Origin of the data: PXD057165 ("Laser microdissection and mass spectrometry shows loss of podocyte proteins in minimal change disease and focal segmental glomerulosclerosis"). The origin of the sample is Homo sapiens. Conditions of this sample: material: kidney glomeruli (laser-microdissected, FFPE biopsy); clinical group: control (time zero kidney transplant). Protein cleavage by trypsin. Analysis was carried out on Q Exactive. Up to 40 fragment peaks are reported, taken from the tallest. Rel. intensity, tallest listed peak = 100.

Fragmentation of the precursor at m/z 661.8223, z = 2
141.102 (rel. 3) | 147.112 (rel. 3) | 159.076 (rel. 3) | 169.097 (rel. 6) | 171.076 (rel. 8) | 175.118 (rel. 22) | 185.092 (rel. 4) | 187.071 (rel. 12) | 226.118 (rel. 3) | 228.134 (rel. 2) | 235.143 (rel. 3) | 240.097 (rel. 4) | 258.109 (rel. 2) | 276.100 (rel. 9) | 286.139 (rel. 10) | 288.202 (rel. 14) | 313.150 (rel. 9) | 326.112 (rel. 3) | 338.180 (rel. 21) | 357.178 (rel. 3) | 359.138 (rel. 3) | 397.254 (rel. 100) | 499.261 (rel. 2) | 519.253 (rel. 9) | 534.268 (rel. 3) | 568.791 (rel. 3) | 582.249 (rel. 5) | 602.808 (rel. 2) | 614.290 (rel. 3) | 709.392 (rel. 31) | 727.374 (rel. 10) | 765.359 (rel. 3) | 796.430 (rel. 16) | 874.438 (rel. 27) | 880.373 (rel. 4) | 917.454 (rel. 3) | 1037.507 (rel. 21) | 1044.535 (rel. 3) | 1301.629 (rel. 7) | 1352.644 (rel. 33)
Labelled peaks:
147.112,y1
159.076,a2
187.071,b2
286.139,b3
499.261,y4
519.253,y8++
568.791,y9++
614.290,y5
727.374,y6
874.438,y7
1037.507,y8
Assignment: GEVYFIDHNTK
Est. probability: 0.99
Competing matches: none
Calculated monoisotopic mass: 1321.6303 Da
Precursor mass error: -0.2 ppm
Explained intensity: 24%
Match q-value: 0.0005
Residues whose order the peaks leave open: G1-E2, H8-T10